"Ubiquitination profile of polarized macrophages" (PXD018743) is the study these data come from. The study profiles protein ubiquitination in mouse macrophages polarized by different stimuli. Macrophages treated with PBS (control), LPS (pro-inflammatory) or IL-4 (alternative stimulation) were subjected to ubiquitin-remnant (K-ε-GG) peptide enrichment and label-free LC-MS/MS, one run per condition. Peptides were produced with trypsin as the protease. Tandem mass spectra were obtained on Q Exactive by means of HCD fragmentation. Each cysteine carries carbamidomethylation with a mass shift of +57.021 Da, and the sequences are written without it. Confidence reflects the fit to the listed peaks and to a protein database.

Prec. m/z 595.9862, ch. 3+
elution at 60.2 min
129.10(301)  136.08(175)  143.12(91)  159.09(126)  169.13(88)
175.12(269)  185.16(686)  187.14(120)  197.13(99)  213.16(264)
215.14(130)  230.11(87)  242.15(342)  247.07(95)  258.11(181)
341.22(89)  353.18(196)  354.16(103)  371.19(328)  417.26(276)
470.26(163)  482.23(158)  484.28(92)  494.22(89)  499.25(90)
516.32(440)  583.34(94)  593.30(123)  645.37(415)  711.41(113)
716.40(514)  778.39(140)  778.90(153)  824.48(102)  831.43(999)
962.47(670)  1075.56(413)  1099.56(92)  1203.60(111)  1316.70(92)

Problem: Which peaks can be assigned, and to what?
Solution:
* 831.43 = y6
* 185.16 = a2
* 962.47 = y7
* 716.40 = y5
* 516.32 = y3
* 645.37 = y4
* 1075.56 = y8
* 242.15 = internal LQ
* 371.19 = internal LQE
* 417.26 = y2
* 175.12 = y1
* 213.16 = b2
* 353.18 = internal LQE-H2O
* 258.11 = internal QE
* 470.26 = b4
* 778.90 = y12-NH3²⁺
* 778.39 = y12-H2O²⁺
* 593.30 = y9-H2O²⁺
* 711.41 = b6
* 1203.60 = y9
* 824.48 = b7
* 247.07 = internal MD
* 583.34 = b5
* 1316.70 = y10
* 484.28 = internal LQEL
* 499.25 = internal QELQ
* 341.22 = b3
* 230.11 = internal QE-CO

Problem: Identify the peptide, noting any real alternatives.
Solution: VLQELQLMDAEVK[GG]R
Confidence in the match: very strong

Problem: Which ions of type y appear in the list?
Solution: y1, y2, y3, y4, y5, y6, y7, y8, y9 and y10.

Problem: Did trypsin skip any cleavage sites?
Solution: No site was missed.

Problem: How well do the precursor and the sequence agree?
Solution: The theoretical m/z is 595.9891, which gives an error of -4.9 ppm.

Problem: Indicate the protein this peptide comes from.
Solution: Protein strawberry notch homolog 2 (Sbno2, Q7TNB8), residues 1212 to 1225.